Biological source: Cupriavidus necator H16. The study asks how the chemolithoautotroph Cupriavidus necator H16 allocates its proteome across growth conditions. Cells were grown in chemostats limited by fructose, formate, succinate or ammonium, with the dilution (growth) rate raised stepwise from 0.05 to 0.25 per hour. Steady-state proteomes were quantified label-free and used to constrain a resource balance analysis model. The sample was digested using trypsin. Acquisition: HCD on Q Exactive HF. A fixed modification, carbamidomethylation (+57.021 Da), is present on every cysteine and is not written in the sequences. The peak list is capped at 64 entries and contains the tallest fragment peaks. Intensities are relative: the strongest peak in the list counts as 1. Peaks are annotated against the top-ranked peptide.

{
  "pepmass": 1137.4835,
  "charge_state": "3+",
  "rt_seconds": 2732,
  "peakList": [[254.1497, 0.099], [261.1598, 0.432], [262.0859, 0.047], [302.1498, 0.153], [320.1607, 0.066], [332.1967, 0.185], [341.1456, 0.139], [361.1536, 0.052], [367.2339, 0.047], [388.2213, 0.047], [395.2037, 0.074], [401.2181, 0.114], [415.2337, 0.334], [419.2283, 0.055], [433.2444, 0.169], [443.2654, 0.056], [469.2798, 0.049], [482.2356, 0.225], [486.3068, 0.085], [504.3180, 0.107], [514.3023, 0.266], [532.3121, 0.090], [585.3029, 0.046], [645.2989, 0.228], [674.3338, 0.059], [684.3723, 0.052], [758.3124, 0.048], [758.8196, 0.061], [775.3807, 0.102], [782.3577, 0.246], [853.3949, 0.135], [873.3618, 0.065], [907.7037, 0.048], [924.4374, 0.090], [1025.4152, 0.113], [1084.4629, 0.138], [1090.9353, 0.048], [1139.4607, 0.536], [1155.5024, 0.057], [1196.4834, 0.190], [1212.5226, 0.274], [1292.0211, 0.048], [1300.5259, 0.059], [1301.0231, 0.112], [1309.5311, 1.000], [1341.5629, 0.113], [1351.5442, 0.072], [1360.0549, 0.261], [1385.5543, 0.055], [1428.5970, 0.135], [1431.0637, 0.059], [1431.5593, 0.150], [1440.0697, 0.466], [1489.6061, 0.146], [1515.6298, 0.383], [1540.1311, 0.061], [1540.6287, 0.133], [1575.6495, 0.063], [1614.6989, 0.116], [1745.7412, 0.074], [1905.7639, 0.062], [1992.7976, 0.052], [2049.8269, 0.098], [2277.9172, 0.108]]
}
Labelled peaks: 395.2037 y3 +YGR, 482.2356 y4 +S, 645.2989 y5 +Y, 782.3577 y6 +H, 853.3949 y7 +A, 924.4374 y8 +A, 1084.4629 y9 +C, 1155.5024 y10 +A, 1212.5226 y11 +G, 1341.5629 y12 +E, 1428.5970 y13 +S, 1515.6298 y14 +S, 758.3124 y14²⁺, 1614.6989 y15 +V, 1745.7412 y16 +M, 1905.7639 y17 +C, 1992.7976 y18 +S, 2049.8269 y19 +G, 1025.4152 y19²⁺, 1090.9353 y20²⁺ +M, 2277.9172 y21 +P, 1139.4607 y21²⁺, 1196.4834 y22²⁺ +N, 1309.5311 y24²⁺ +PE, 1360.0549 y25²⁺ +T, 1440.0697 y26²⁺ +C, 1489.6061 y27²⁺ +V, 1540.1311 y28²⁺ +T, 1575.6495 y29²⁺ +A, 261.1598 b2 +LF, 332.1967 b3 +A, 433.2444 b4 +T, 532.3121 b5 +V, 1300.5259 y24-H2O²⁺, 1301.0231 y24-NH3²⁺, 1351.5442 y25-NH3²⁺, 1431.0637 y26-H2O²⁺, 1431.5593 y26-NH3²⁺, 415.2337 b4-H2O, 514.3023 b5-H2O, 674.3338 b6-H2O, 775.3807 b7-H2O, 504.3180 a5, 262.0859 CT internal, 302.1498 FAT-H2O internal, 320.1607 FAT internal, 341.1456 PEN internal, 361.1536 TVC internal, 419.2283 FATV internal, 758.8196 y14²⁺ M+1, 1540.6287 y28²⁺ M+1
First choice: LFATVCTPENPMGSCMVSSEGACAAHYSYGR
Assignment confidence: confident
Modifications: only the fixed ones
Chemical formula: C142H216N40O48S5
Cleavages seen: 26 of 30
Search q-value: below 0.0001
Protein's organism: Cupriavidus necator